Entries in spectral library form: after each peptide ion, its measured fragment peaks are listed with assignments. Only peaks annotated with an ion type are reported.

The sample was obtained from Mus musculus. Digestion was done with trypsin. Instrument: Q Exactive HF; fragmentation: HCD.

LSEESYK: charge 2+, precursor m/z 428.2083
[
742.326(100) [y6]
136.076(60) [Y immonium]
129.102(57) [y1-H2O]
147.113(49) [y1]
655.295(39) [y5]
173.129(31) [a2]
130.087(28) [y1-NH3]
397.208(21) [y3]
310.174(13) [y2]
102.055(12) [E immonium]
201.124(10) [b2]
]
Chance of being right: 98%

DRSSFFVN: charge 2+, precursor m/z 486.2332
[
133.061(100) [y1]
740.335(79) [b6]
120.081(60) [F immonium]
811.409(54) [a7]
712.339(40) [a6]
593.267(40) [b5]
839.402(25) [b7]
232.129(12) [y2]
565.271(9) [a5]
215.103(7) [y2-NH3]
235.108(5) [internal SF]
116.035(4) [y1-NH3]
255.109(3) [b2-NH3]
446.200(3) [b4]
]
Chance of being right: 95%

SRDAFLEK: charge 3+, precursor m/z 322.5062
[
120.081(100) [F immonium]
147.113(14) [y1]
430.203(14) [b4]
359.169(13) [b3]
129.102(13) [y1-H2O]
130.086(12) [y1-NH3]
258.145(7) [y2-H2O]
402.209(4) [a4]
389.239(4) [y3]
577.272(4) [b5]
276.153(3) [y2]
304.178(3) [y5++]
227.115(3) [b2-NH3]
]
Chance of being right: 99%

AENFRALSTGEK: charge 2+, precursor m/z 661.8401
[
147.113(100) [y1]
1176.563(82) [b11]
129.102(68) [y1-H2O]
130.086(54) [y1-NH3]
1047.524(46) [b10]
561.799(44) [y10++]
652.835(42) [precursor-H2O++]
802.419(41) [b7]
333.177(33) [y3]
521.257(30) [y5]
1148.567(30) [a11]
618.301(29) [b5]
173.092(29) [a2]
201.087(26) [b2]
434.223(25) [y4]
258.145(24) [y2-H2O]
102.055(22) [E immonium]
889.451(21) [b8]
276.156(17) [y2]
990.502(16) [b9]
705.379(15) [y7]
774.427(14) [a7]
1122.585(13) [y10]
626.320(12) [y11++]
861.467(12) [y8]
315.130(10) [b3]
689.338(9) [b6]
634.337(9) [y6]
962.501(9) [a9]
187.072(8) [internal GE]
553.289(8) [y10-NH3++]
1008.552(7) [y9]
844.449(7) [y8-NH3]
1105.561(7) [y10-NH3]
1019.524(7) [a10]
972.481(7) [b9-H2O]
871.452(7) [b8-H2O]
617.314(6) [y6-NH3]
444.192(6) [b4-H2O]
504.776(5) [y9++]
416.213(5) [y4-H2O]
159.078(5) [internal TG]
288.120(5) [internal TGE]
]
Chance of being right: 99%